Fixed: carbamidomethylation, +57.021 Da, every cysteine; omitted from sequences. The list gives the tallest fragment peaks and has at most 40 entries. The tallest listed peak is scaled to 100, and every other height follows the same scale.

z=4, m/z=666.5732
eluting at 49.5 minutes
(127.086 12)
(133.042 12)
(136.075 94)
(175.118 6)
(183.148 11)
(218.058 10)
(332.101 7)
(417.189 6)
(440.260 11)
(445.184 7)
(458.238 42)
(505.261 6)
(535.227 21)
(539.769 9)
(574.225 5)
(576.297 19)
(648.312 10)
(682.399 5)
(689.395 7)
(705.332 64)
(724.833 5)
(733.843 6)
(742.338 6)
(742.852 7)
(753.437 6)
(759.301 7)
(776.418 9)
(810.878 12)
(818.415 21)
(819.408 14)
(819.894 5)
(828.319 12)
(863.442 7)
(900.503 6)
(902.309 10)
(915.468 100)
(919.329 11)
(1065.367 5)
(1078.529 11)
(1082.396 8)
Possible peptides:
1) YSAELHVAHWNSAK(+43.01)YSSLAEAASK - 0.40
Fragment annotation: 136.075 is imm Y | 505.261 is y5 | 576.297 is y6 | 689.395 is y7 | 724.833 is b13-H2O(2+) | 733.843 is b13(2+) | 776.418 is y8 | 810.878 is b14-NH3(2+) | 819.408 is b14(2+) | 819.894 is y15-NH3(2+) | 863.442 is y9

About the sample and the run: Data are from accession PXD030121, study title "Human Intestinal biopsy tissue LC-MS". Origin (species): Homo sapiens. Proteomic analysis of colon biopsy tissue from ulcerative colitis patients, comparing responders and non-responders to infliximab, and severe versus mild disease without infliximab history. The aim is to identify candidate drug targets and predictors of non-response to infliximab. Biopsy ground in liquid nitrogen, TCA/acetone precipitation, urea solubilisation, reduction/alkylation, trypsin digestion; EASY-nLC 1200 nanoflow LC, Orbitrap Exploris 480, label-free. Recorded for this sample: material: colon biopsy tissue; clinical group: severe ulcerative colitis; treatment: none (no infliximab history). Enzymatic digestion was performed using trypsin. Fragmentation was carried out by HCD, with Orbitrap Exploris 480 as the instrument.